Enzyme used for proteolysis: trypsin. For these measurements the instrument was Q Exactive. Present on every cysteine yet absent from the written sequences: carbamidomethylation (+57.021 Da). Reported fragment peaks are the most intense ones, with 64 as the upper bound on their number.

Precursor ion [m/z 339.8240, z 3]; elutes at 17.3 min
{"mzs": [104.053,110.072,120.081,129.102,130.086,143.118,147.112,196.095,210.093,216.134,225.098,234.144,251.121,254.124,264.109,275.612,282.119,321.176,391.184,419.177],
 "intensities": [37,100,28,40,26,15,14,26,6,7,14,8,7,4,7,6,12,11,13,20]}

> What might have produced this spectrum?
HSGHMFSSK (prob. 99%)

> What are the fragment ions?
m/z 104.053: immonium M
m/z 110.072: immonium H
m/z 120.081: immonium F
m/z 129.102: y1-H2O
m/z 130.086: y1-NH3
m/z 147.112: y1
m/z 210.093: b4++
m/z 216.134: y2-H2O
m/z 225.098: b2
m/z 234.144: y2
m/z 254.124: a3
m/z 264.109: b3-H2O
m/z 275.612: b5++
m/z 282.119: b3
m/z 321.176: y3
m/z 391.184: a4
m/z 419.177: b4

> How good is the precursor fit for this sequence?
The error is +0.4 ppm relative to the theoretical m/z of 339.8239.